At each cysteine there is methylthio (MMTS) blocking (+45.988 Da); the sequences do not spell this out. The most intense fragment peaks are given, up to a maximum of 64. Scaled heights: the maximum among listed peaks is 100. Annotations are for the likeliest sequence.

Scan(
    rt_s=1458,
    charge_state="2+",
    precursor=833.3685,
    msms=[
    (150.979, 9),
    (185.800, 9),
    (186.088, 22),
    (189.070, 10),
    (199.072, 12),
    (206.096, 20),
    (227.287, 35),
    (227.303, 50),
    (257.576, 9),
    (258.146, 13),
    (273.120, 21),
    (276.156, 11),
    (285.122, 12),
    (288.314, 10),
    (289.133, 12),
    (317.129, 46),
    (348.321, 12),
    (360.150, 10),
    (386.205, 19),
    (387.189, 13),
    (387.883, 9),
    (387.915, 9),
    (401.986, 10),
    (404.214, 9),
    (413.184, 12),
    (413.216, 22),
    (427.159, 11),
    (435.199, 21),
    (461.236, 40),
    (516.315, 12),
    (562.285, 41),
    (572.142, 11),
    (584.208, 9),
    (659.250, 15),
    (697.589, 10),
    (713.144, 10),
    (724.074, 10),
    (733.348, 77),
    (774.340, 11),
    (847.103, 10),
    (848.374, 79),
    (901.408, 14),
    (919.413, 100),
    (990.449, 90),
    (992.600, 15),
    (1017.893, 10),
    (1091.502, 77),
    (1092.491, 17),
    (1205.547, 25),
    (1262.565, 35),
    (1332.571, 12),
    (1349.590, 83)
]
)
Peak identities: 186.09 = int(GQ) | 189.07 = b2 | 258.15 = y2-18 | 273.12 = int(GQS) | 276.16 = y2 | 289.13 = a3 | 317.13 = b3 | 360.15 = int(SGNT) | 386.21 = y3-18 | 387.19 = y3-17 | 404.21 = y3 | 461.24 = y4 | 562.29 = y5 | 659.25 = b7-17 | 733.35 = y7 | 848.37 = y8 | 901.41 = y9-18 | 919.41 = y9 | 990.45 = y10 | 1091.50 = y11 | 1205.55 = y12 | 1262.57 = y13 | 1332.57 = y14-17 | 1349.59 = y14
Peptide: MGQSGNTAADGNTGQEK
Reliability: fairly confident, 90%
Chemical formula: C63H104N22O29S
Precursor error: +9.9 ppm
Matched intensity: 69%
Bonds covered: 13 of 16
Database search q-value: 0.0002

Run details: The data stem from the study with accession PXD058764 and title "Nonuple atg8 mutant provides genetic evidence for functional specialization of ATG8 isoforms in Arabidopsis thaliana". The analysed material came from Arabidopsis thaliana. The sample: strain: Col-0; material: seedlings, 7-day-old; extract: streptavidin pull-down of biotinylated proteins, on-bead trypsin digest. The protease here was trypsin. MS2 spectra: HCD, acquired on Orbitrap Exploris 480.